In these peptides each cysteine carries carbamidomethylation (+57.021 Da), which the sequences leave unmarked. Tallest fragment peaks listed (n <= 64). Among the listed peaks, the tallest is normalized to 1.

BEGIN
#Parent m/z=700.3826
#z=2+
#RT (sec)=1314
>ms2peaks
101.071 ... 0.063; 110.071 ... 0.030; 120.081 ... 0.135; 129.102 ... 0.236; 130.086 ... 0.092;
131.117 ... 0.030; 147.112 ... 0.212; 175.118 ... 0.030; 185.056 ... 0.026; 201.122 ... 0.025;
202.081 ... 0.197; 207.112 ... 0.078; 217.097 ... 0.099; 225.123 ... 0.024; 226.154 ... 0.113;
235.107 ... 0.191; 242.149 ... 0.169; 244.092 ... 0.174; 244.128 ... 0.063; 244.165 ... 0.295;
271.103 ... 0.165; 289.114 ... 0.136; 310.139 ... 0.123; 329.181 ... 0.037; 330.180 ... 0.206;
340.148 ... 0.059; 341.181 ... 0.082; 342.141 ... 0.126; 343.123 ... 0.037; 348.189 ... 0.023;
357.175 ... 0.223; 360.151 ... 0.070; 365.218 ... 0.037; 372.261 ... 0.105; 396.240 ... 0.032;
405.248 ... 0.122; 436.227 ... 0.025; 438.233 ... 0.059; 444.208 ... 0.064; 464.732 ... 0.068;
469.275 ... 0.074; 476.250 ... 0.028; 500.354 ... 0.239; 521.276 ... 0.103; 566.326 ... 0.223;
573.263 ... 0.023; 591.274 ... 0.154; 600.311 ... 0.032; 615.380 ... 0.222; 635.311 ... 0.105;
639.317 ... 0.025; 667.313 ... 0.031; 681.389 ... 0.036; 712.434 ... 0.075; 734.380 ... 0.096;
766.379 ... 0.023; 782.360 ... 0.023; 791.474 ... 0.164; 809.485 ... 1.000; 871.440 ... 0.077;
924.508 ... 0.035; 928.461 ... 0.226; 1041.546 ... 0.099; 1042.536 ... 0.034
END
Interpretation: FSLQDPPN(deam)KKPK (confidence 0.99)
Mods: deamidation on N8; Formula: C64H102N16O19; Protein: UDP-glucose 6-dehydrogenase (UGDH, O60701); Organism: Homo sapiens
Peak annotations:
147.112 y_1
244.165 y_2
372.261 y_3
500.354 y_4
615.380 y_5
712.434 y_6
809.485 y_7
405.248 y_7(2+)
924.508 y_8
235.107 b_2
348.189 b_3
476.250 b_4
591.274 b_5
129.102 y_1-H2O
130.086 y_1-NH3
226.154 y_2-H2O
217.097 b_2-H2O
330.180 b_3-H2O
573.263 b_5-H2O
207.112 a_2
201.122 int SL
242.149 int LQ
244.092 int QD
244.128 int N(deam)K
310.139 int DPP
329.181 int SLQ
341.181 int PN(deam)K
357.175 int LQD
438.233 int PPN(deam)K
444.208 int SLQD
469.275 int PN(deam)KK
566.326 int PPN(deam)KK
101.071 Q immonium
120.081 F immonium
Probable co-eluting peptide: SNSALGHVNCTIK [z=2] - b_2 202.081, b_3 289.114, b_4 360.151, y_4 521.276, b_7 667.313, y_6 734.380, b_8 766.379, y_7 871.440, y_8 928.461, y_9 1041.546

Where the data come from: Material from Homo sapiens was analysed. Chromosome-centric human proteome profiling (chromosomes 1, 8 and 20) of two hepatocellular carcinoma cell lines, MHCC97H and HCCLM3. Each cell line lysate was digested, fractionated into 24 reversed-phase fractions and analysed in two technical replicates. Recorded for this sample: run type: fraction series; strain: MHCC97H; material: cells; health: hepatocellular carcinoma; method: Q Exactive, data-dependent LC-MS/MS. Fragmentation was done with HCD.